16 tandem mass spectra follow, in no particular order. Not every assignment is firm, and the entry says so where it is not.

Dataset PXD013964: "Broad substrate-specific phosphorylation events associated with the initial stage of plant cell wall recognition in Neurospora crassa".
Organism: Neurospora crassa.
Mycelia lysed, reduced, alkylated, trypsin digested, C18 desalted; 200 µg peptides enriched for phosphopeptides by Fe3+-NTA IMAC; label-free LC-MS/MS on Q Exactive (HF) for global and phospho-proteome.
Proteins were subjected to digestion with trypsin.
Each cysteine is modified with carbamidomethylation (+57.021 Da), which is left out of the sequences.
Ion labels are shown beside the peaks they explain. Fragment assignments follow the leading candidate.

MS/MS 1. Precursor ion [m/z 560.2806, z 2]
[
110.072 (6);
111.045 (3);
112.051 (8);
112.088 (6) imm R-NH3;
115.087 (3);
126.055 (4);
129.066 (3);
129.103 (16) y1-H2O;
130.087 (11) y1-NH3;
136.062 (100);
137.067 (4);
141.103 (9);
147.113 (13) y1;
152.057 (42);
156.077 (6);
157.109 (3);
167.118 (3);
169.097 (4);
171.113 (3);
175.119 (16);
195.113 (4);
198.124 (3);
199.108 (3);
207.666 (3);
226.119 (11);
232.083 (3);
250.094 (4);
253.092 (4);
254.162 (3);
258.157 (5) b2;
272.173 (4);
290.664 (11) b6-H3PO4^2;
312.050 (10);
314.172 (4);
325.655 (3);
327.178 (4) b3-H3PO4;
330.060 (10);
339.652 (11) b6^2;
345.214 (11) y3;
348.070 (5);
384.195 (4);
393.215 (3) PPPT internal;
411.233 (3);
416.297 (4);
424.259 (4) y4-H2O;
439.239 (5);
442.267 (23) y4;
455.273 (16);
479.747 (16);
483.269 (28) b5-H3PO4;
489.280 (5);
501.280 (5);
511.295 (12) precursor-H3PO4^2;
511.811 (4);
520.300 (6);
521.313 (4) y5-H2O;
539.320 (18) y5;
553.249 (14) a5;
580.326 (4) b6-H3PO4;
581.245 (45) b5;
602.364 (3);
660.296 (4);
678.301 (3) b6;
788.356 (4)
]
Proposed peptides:
* RTS(ph)GVPPPTK (95%)
Neutral mass: 1118.547 Da

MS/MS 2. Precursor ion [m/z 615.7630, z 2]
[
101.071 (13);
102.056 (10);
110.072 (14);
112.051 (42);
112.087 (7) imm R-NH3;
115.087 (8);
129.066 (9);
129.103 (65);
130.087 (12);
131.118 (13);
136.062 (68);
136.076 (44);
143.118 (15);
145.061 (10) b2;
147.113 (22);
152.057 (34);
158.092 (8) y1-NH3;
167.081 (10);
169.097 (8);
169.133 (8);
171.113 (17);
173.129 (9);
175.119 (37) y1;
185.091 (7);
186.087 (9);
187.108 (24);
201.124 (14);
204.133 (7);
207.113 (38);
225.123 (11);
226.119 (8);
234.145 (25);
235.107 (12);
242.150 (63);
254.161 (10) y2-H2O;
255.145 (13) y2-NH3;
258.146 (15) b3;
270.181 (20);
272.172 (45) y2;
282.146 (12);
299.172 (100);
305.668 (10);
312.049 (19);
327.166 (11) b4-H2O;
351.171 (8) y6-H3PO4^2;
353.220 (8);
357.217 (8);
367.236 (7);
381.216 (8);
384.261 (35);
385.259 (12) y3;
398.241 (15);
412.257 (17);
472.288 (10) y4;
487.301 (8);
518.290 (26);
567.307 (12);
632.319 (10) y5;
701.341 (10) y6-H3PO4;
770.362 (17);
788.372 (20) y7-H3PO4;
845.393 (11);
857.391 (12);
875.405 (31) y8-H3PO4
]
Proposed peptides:
* SGLSSS(ph)CSLPR (75%)
* SGLSS(ph)SCSLPR (20%)
The doubt is over which residue is modified.
Neutral mass: 1229.511 Da

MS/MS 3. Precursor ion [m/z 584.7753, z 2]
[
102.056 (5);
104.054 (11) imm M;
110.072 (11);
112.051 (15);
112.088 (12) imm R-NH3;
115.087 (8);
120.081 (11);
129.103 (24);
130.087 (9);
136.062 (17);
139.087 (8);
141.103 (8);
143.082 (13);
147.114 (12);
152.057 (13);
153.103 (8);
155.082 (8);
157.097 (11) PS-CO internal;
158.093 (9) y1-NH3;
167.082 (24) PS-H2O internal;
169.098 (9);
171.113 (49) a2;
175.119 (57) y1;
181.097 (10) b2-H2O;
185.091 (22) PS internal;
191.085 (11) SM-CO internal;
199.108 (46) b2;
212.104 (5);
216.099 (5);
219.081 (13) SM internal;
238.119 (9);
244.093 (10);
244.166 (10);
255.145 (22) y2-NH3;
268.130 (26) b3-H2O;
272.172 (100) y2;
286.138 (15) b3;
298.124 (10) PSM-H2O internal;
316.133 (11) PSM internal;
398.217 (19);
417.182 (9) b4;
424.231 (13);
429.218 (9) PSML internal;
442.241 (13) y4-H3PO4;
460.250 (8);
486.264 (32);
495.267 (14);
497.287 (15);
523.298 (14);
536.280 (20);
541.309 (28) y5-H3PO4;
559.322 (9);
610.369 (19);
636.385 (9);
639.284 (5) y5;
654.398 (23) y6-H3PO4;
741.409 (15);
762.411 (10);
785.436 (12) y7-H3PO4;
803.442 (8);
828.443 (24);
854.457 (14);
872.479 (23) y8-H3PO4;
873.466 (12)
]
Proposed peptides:
* TPSMLVTS(ph)PR (95%)
Neutral mass: 1167.536 Da

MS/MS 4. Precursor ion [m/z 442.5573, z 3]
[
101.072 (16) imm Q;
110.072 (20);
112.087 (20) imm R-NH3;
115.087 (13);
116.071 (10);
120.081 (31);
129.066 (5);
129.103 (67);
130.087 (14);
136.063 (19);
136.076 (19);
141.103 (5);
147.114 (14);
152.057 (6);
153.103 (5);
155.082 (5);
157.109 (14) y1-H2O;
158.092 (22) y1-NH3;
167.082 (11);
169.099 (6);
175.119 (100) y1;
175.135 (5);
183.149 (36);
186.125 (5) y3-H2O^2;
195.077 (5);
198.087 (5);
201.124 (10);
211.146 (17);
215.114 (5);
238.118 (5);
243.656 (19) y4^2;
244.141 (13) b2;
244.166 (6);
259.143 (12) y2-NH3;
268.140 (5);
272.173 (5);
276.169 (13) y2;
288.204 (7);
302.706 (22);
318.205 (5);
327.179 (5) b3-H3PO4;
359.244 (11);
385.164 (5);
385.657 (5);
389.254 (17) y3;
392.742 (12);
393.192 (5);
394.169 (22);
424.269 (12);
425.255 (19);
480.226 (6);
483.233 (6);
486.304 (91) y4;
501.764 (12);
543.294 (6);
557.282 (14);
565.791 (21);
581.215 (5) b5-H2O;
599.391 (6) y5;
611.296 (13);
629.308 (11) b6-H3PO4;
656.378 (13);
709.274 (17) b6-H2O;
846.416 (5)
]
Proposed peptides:
* RST(ph)SSQLPITR (40%)
* RSTS(ph)SQLPITR (30%)
* RSTSS(ph)QLPITR (20%)
* RS(ph)TSSQLPITR (5%)
The doubt is over which residue is modified.
Neutral mass: 1324.650 Da

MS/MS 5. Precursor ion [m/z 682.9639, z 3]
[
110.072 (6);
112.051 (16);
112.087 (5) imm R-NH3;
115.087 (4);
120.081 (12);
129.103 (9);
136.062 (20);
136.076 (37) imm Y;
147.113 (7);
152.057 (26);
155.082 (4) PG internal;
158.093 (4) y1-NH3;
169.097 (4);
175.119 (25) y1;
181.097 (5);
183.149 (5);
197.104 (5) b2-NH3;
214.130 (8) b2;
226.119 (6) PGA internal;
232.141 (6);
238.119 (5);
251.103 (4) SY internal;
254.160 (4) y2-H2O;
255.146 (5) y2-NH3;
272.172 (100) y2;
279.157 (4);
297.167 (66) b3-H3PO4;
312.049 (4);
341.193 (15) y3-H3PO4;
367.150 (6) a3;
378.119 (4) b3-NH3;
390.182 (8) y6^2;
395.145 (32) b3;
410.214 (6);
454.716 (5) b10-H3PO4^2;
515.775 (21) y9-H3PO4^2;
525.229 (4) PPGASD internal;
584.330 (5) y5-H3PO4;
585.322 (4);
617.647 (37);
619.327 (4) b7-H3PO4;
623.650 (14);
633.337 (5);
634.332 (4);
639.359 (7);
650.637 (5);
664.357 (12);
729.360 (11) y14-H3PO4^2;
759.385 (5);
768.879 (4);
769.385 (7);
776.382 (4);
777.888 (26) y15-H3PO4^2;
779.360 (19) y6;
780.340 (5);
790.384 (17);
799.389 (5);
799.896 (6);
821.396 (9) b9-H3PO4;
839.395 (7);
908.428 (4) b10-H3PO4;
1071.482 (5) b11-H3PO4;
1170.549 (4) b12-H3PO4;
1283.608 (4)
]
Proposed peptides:
* GRT(ph)PPGASDSYVPSRS(ph)PR (90%)
* GRT(ph)PPGASDSYVPS(ph)RSPR (5%)
The doubt is over which residue is modified.
Neutral mass: 2045.870 Da

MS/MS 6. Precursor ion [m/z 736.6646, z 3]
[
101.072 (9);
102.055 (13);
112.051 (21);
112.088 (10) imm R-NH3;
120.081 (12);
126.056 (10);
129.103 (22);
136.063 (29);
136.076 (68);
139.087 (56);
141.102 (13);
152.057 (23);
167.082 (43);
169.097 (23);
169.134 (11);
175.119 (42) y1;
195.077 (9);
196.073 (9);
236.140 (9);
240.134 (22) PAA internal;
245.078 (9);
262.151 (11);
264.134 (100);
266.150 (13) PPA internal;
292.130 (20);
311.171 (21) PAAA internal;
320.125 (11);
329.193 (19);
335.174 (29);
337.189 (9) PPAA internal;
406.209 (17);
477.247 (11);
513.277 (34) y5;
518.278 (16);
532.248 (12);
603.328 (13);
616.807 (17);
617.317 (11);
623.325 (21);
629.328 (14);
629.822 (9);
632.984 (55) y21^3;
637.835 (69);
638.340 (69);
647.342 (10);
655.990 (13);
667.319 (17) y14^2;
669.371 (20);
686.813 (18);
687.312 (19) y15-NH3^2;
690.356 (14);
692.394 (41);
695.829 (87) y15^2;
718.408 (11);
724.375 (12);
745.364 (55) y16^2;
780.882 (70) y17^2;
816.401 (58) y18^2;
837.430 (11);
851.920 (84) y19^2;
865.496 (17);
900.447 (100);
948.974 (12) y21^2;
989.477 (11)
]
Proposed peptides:
* GSS(ph)PPAAAVGGSSAMGSSRPPSGR (60%)
* GS(ph)SPPAAAVGGSSAMGSSRPPSGR (30%)
The doubt is over which residue is modified.
Neutral mass: 2206.972 Da

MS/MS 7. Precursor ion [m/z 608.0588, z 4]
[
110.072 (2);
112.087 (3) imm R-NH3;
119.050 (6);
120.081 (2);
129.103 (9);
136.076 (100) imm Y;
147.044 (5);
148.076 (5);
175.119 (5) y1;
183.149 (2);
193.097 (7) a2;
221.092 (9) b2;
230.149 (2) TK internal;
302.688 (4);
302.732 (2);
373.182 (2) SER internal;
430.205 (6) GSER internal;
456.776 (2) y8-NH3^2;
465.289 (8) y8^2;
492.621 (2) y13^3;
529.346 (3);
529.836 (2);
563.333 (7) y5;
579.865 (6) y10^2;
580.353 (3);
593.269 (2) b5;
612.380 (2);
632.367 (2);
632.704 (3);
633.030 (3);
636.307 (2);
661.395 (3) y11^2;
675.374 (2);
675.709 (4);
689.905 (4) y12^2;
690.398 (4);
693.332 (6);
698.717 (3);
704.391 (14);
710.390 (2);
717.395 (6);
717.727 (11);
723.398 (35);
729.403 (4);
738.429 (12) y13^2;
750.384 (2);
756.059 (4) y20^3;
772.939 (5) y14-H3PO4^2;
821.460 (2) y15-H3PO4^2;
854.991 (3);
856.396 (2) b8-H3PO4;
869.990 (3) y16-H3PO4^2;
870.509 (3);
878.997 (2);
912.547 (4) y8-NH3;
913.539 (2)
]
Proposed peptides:
* YGSERPPS(ph)PGYTKPIRPPPPR (99%)
Neutral mass: 2428.206 Da

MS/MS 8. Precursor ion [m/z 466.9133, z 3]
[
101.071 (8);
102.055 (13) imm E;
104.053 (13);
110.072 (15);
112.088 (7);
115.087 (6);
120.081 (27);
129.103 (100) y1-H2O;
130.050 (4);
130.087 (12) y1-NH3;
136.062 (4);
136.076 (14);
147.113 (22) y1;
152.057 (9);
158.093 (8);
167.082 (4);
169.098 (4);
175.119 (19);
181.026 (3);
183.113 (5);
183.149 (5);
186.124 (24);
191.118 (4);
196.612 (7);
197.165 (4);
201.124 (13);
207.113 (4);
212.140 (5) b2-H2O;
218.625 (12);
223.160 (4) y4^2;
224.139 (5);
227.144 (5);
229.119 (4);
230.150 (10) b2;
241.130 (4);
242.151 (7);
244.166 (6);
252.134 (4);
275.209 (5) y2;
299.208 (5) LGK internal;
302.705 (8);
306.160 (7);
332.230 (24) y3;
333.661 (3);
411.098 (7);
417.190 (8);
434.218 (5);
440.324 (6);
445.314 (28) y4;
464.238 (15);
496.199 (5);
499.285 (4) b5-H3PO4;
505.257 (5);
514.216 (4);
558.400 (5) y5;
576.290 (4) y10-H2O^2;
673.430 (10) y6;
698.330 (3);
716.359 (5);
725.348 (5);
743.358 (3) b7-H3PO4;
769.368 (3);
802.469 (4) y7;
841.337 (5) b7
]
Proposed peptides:
* TKS(ph)SLEDILGKK (50%)
* TKSS(ph)LEDILGKK (35%)
* T(ph)KSSLEDILGKK (10%)
The doubt is over which residue is modified.
Neutral mass: 1397.718 Da

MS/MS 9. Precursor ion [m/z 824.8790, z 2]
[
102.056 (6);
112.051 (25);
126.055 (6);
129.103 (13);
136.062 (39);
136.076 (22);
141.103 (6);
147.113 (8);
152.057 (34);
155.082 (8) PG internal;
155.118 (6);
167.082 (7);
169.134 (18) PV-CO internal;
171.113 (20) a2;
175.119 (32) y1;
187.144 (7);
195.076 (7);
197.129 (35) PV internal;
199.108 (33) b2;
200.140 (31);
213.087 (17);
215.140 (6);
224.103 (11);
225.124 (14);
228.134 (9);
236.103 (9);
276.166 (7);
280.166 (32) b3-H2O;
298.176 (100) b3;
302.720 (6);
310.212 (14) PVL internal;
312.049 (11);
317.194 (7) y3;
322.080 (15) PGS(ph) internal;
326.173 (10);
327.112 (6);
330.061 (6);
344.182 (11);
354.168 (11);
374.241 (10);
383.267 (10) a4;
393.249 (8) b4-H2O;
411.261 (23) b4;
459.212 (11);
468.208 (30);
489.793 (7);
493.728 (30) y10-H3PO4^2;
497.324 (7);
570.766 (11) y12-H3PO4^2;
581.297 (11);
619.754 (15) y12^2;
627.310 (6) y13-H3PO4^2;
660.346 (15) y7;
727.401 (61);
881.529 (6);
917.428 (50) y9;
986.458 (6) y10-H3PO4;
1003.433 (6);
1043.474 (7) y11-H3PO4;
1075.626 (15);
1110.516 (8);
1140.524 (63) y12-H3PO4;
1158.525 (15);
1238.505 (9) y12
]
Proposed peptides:
* TPVLPGS(ph)PCSNAAAAR (99%)
Neutral mass: 1647.743 Da

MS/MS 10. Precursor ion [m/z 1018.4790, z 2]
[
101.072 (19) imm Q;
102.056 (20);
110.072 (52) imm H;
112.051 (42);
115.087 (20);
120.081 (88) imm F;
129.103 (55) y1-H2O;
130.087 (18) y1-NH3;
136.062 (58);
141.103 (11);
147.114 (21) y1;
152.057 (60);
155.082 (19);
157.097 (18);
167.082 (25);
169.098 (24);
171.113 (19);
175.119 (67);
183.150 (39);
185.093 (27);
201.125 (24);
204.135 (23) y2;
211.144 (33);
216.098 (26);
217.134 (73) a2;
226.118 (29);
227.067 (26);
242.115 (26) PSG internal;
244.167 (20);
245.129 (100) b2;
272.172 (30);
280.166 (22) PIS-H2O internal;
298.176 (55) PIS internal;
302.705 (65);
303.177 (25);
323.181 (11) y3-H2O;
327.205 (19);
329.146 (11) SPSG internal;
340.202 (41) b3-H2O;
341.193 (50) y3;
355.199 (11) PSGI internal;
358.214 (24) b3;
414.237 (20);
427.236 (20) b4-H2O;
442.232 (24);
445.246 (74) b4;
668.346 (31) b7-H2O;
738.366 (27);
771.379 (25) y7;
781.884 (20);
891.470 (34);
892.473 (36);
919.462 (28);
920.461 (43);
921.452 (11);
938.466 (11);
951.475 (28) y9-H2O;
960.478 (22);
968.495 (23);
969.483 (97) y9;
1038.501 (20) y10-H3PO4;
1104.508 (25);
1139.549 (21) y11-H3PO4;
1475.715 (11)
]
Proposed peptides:
* FPISPSGITS(ph)PTSSQQHGK (95%)
Neutral mass: 2034.943 Da

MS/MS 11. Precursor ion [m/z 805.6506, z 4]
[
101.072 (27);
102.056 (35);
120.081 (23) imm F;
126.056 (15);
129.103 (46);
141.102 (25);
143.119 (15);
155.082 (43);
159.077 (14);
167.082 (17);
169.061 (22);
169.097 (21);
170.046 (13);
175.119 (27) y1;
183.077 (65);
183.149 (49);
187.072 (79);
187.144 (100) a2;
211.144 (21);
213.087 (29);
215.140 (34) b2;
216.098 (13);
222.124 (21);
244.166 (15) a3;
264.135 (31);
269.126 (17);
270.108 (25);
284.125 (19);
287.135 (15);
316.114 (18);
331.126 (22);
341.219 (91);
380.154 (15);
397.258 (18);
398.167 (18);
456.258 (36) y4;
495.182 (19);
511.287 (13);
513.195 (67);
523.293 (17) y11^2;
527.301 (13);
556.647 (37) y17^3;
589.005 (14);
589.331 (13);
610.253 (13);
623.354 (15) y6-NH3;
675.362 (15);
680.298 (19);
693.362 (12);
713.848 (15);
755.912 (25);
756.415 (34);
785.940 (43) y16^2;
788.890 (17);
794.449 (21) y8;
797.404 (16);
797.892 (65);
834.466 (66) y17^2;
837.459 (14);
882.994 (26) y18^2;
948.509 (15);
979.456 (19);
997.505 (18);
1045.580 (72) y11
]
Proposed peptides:
* TLGNGTFNPDLGTS(ph)PPPVSNKPGPGPIAPPSR (60%)
* TLGNGT(ph)FNPDLGTSPPPVSNKPGPGPIAPPSR (15%)
* TLGNGTFNPDLGT(ph)SPPPVSNKPGPGPIAPPSR (10%)
The doubt is over which residue is modified.
Neutral mass: 3218.573 Da

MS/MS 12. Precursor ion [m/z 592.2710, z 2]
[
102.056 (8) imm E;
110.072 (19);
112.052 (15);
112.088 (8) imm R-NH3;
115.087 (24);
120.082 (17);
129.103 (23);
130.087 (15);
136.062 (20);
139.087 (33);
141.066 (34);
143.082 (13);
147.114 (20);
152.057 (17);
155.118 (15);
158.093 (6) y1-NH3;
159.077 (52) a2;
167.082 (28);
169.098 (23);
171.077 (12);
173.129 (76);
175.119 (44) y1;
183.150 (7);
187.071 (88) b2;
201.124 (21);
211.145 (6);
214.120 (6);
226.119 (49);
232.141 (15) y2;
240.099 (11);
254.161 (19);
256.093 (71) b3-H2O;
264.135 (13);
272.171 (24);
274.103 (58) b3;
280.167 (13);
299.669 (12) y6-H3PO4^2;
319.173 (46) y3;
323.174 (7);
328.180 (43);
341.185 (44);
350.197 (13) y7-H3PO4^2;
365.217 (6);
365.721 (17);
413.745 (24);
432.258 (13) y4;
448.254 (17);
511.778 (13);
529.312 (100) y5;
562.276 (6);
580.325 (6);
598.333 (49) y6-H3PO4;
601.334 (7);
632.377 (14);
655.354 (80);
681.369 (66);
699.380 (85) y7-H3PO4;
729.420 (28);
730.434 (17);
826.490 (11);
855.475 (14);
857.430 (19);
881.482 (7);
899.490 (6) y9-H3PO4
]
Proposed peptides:
* GESITS(ph)PISGR (99%)
Neutral mass: 1182.527 Da

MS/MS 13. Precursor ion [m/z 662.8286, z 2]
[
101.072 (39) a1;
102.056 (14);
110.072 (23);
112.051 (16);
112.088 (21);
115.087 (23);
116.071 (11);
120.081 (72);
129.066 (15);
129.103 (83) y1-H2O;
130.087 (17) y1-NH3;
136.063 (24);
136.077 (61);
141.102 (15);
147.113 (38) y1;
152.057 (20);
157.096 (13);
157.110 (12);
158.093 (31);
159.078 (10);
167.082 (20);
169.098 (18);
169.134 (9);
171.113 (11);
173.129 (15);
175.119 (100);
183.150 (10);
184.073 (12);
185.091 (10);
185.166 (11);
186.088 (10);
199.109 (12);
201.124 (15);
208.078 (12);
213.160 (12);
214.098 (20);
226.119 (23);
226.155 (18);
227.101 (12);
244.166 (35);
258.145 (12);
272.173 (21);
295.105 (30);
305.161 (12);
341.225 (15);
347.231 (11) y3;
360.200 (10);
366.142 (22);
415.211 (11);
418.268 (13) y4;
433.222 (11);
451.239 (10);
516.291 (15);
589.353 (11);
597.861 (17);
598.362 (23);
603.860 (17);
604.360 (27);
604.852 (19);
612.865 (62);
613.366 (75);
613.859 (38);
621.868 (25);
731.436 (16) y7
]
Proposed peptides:
* QS(ph)NAIDVVASLK (90%)
Neutral mass: 1323.643 Da

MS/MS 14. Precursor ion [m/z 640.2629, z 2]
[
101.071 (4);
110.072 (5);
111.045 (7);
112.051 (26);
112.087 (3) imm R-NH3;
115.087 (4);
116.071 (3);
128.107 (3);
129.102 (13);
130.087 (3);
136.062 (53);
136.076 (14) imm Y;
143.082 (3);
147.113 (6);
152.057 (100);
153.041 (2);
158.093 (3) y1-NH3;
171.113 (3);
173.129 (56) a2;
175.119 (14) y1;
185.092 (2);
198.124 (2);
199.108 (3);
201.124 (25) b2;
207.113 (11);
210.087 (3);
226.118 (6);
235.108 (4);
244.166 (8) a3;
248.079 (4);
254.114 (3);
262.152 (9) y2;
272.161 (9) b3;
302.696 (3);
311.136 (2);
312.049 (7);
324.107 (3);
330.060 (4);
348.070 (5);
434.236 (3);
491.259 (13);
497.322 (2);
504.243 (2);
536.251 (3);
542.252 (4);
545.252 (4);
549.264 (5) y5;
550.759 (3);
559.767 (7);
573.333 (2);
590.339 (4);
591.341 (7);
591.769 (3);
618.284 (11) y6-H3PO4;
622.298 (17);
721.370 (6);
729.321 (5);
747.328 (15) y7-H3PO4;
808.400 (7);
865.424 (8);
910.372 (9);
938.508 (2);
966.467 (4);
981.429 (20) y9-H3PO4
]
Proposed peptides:
* SIAYES(ph)GTESR (99%)
Neutral mass: 1278.511 Da

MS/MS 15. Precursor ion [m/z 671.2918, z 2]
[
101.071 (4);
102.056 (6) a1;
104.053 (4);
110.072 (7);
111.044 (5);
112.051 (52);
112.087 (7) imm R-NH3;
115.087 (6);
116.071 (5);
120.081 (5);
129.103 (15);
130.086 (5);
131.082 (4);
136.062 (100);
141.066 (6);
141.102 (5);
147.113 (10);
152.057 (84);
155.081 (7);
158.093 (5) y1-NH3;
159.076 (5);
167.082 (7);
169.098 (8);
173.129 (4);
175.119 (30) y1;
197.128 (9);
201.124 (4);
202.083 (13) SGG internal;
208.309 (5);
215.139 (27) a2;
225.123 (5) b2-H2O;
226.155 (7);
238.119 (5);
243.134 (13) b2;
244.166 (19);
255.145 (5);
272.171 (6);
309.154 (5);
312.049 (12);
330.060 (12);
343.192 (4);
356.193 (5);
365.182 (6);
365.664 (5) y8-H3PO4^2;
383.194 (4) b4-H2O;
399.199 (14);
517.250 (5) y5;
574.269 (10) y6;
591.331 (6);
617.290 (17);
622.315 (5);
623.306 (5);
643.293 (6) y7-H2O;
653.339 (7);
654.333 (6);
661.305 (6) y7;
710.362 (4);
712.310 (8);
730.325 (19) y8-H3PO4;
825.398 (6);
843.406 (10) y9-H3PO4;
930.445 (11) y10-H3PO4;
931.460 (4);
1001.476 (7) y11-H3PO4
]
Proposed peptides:
* ELASLS(ph)SGGGNNR (75%)
* ELASLSS(ph)GGGNNR (20%)
The doubt is over which residue is modified.
Neutral mass: 1340.569 Da

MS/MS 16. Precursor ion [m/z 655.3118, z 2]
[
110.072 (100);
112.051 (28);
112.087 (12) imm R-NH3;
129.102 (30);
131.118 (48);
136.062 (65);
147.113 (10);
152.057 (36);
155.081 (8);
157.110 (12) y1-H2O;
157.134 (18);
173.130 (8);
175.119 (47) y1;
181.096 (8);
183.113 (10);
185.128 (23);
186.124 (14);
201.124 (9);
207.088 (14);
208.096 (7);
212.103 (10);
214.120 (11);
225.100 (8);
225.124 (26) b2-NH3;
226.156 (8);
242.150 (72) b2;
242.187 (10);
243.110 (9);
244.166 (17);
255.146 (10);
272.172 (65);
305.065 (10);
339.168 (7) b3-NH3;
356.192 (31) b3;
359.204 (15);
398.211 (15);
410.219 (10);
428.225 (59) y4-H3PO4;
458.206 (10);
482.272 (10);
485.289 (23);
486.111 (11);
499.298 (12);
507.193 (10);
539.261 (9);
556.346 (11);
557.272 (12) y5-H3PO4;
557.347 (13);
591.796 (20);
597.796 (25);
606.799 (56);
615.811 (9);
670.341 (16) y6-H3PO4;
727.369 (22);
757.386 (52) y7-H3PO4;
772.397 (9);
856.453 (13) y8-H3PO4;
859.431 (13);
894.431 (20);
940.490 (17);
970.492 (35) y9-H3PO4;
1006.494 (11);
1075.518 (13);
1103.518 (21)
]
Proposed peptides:
* LQNVSLEPS(ph)SR (60%)
* LQNVSLEPSS(ph)R (35%)
The doubt is over which residue is modified.
Neutral mass: 1308.609 Da